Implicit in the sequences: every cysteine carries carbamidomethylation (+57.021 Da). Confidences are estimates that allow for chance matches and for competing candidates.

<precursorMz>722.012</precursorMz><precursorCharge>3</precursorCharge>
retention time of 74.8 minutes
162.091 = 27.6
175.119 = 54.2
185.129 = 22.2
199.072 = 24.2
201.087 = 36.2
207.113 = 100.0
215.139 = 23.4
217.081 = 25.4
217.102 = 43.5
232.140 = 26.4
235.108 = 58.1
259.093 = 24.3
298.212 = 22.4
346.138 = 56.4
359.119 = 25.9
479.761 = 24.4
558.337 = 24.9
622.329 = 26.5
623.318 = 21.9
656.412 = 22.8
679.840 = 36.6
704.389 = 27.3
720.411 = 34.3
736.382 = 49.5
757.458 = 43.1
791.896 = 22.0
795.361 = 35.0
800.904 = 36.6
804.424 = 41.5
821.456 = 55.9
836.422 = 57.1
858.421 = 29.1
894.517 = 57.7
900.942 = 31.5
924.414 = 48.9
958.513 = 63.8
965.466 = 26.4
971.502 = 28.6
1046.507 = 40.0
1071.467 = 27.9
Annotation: 175.119: y_1, 720.411: y_6, 821.456: y_7, 958.513: y_8, 479.761: y_8(2+), 622.329: y_11(2+), 679.840: y_12(2+), 736.382: y_13(2+), 800.904: y_14(2+), 836.422: y_15(2+), 900.942: y_16(2+), 965.466: y_17(2+), 235.108: b_2, 656.412: y_6-CH4SO, 757.458: y_7-CH4SO, 804.424: y_7-NH3, 894.517: y_8-CH4SO, 791.896: y_14-H2O(2+), 346.138: b_3-H2O, 207.113: a_2, 185.129: AL internal, 199.072: SE-H2O internal, 201.087: EA internal, 215.139: LT internal, 217.081: SE internal, 259.093: EE internal, 298.212: ALL internal
Match: FSEEAELDDAVHTALLTM[+15.9949]R - 0.99
Explained intensity: 73%
Bonds covered: 11 of 18
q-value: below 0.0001
Protein match: Proteasome alpha-type subunits domain-containing protein (Esi_0363_0007, D7FZD1)
Position in protein: 178-196
Organism: Ectocarpus siliculosus
Residues the ladder does not order: F1-S2, D9-V11, A14-M18

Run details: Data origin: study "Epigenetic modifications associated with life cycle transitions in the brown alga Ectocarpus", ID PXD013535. Organism of origin: Ectocarpus siliculosus. Conditions of this sample: strain: Ec32; material: histones from isolated nuclei; extract: acid-extracted histones, SDS-PAGE gel band, protease digest. Proteins were proteolysed with trypsin. Acquired on Q Exactive HF-X with HCD.